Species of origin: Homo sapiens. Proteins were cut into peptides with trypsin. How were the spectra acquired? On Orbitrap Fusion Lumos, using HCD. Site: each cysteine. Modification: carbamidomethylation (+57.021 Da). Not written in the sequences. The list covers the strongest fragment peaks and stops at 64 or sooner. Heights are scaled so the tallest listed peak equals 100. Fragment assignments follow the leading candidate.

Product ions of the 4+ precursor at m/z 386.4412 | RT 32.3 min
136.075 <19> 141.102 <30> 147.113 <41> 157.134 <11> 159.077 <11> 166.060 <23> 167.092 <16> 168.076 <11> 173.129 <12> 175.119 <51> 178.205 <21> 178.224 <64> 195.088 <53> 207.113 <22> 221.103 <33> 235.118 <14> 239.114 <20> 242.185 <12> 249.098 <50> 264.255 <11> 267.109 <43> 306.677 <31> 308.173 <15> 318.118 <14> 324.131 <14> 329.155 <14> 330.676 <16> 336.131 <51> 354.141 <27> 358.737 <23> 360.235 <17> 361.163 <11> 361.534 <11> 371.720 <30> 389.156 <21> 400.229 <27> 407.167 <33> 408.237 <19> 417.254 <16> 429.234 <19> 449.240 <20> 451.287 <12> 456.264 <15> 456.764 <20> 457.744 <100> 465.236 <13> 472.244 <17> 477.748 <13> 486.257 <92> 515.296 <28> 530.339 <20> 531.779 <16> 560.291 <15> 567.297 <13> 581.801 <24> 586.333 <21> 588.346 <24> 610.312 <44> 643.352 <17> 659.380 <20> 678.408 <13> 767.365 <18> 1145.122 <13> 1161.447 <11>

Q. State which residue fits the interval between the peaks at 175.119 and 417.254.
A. Observed difference: 242.135. Matching residue: lysine (K) with a diglycine remnant of ubiquitin. Residue mass: 242.138.

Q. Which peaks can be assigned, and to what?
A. 457.744 (y_6++), 486.257 (y_7++), 175.119 (y_1+), 336.131 (b_3-H2O+), 249.098 (b_2-H2O+), 267.109 (b_2+), 407.167 (b_4-H2O+), 354.141 (b_3+), 400.229 (y_5++), 239.114 (a_2+), 643.352 (y_4+), 417.254 (y_2+), 329.155 (int GDR), 477.748 (y_7-NH3++)

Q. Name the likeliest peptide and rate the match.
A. EHSAFGDRPEK[GG]R
ID confidence: secure
Other candidates: -